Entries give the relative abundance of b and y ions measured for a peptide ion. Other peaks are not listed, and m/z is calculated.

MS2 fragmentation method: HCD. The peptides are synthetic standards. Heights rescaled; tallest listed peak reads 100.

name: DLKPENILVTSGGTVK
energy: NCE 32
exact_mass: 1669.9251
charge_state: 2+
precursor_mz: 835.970
Peak m/z           relative abundance Annotation
--------------------------------------------------------
147.113            6                  y1
229.118            3                  b2
246.181            5                  y2
347.229            2                  y3
357.213            2                  b3
404.250            3                  y4
461.272            7                  y5
462.263            1                  b8 2+
511.798            1                  b9 2+
548.304            10                 y6
583.309            2                  b5
649.352            31                 y7
657.867            12                 y13 2+
721.914            25                 y14 2+
748.420            21                 y8
778.456            5                  y15 2+
810.436            4                  b7
861.504            26                 y9
923.520            2                  b8
974.588            7                  y10
1022.588           3                  b9
1088.631           11                 y11
1123.636           1                  b10
1217.674           6                  y12
1314.726           100                y13
1425.758           1                  b14
1442.821           1                  y14

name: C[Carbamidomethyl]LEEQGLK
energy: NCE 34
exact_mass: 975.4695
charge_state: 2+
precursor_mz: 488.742
Peak m/z           relative abundance Annotation
--------------------------------------------------------
147.113            25                 y1
260.197            10                 y2
274.122            18                 b2
317.218            27                 y3
403.165            9                  b3
445.277            17                 y4
532.207            2                  b4
574.320            29                 y5
703.362            100                y6
717.287            1                  b6
816.446            26                 y7

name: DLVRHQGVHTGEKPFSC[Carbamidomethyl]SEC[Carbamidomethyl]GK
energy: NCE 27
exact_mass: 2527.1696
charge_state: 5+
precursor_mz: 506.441
Peak m/z           relative abundance Annotation
--------------------------------------------------------
147.113            28                 y1
204.134            20                 y2
229.118            58                 b2
311.177            44                 b5 2+
348.190            31                 b9 3+
364.165            44                 y3
370.639            21                 y6 2+
453.251            27                 b8 2+
493.208            41                 y4
496.215            44                 y13 3+
521.781            69                 b9 2+
541.901            29                 y14 3+
567.966            20                 b15 3+
580.240            100                y5
593.931            33                 y16 3+
596.976            25                 b16 3+
600.263            14                 y10 2+
621.347            15                 b5
650.320            24                 b17 3+
679.330            24                 b18 3+
693.295            65                 y12 2+
740.270            28                 y6
743.819            42                 y13 2+
827.302            25                 y7
1071.423           25                 y9